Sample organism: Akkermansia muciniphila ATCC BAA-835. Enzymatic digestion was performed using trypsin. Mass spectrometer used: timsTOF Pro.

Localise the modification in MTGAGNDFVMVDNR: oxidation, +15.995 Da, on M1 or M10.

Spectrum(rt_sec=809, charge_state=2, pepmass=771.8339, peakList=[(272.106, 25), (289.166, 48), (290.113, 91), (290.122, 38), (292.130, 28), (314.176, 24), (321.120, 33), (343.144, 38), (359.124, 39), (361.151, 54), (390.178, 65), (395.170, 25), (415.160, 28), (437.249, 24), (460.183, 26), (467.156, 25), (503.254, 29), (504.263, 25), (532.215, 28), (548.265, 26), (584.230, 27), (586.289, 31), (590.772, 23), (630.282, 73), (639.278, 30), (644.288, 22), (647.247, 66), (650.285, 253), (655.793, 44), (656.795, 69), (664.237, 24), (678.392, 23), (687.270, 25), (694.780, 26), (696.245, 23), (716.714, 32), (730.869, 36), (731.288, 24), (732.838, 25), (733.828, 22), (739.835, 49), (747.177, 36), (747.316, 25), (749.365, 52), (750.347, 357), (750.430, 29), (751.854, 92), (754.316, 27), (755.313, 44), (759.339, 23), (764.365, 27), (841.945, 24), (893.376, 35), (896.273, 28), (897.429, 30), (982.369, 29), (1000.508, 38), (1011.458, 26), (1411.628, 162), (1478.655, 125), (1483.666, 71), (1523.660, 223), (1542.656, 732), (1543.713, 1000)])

Placement on M10 fits b_3+ at 290.113, y_5+ at 650.285 and y_13+ at 1411.628; placement on M1 does not. The position is M10, as in MTGAGNDFVM(ox)VDNR.

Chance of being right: 0.99
Labelled peaks:
* 272.106 = b_3-H2O+
* 289.166 = y_2+
* 290.113 = b_3+
* 343.144 = b_4-H2O+
* 361.151 = b_4+
* 503.254 = y_4+
* 532.215 = b_6+
* 586.289 = y_5-CH4SO+
* 647.247 = b_7+
* 650.285 = y_5+
* 655.793 = y_12++
* 739.835 = precursor-CH4SO++
* 749.365 = y_6+
* 893.376 = b_9+
* 1011.458 = y_8+
* 1411.628 = y_13+
* 1542.656 = precursor+